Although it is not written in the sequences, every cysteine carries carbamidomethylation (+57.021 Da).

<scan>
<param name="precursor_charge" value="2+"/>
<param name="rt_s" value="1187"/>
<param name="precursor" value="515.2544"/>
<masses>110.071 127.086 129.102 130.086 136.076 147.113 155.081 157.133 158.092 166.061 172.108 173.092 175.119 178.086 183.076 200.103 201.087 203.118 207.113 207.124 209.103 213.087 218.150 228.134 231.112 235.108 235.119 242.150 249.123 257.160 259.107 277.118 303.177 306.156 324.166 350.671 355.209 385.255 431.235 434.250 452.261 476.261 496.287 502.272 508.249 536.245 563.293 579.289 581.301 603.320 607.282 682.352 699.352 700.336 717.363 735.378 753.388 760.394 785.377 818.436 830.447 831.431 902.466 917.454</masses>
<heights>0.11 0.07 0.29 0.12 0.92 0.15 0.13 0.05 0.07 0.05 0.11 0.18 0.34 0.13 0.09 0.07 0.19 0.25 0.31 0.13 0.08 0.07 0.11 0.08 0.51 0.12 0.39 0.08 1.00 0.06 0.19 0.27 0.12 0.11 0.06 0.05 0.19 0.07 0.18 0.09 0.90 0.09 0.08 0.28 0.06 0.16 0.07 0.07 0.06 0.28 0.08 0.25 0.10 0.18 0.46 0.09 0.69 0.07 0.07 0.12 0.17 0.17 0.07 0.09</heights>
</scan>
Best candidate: (+42.01)-AYATEPHAK
Chance of being right: 99%
Mods: acetylation on the N-terminus
Elemental formula: C46H68N12O15
Bond coverage: 7 of 8
Species: Homo sapiens
Measured neutral mass: 1028.494 Da
What each peak is: 110.07 imm(H), 129.10 y1-H2O, 130.09 y1-NH3, 136.08 imm(Y), 147.11 y1, 155.08 int. AT-H2O, 173.09 int. AT, 207.11 int. YA-CO, 207.12 int. PH-CO, 209.10 int. HA, 218.15 y2, 235.11 int. YA, 235.12 int. PH, 249.12 a2, 259.11 b2-H2O, 277.12 b2, 306.16 int. PHA, 355.21 y3, 434.25 y4-H2O, 452.26 y4, 563.29 y5-H2O, 581.30 y5, 682.35 y6, 735.38 y7-H2O, 753.39 y7

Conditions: Material from Homo sapiens was analysed. Protease: trypsin. These are HCD spectra.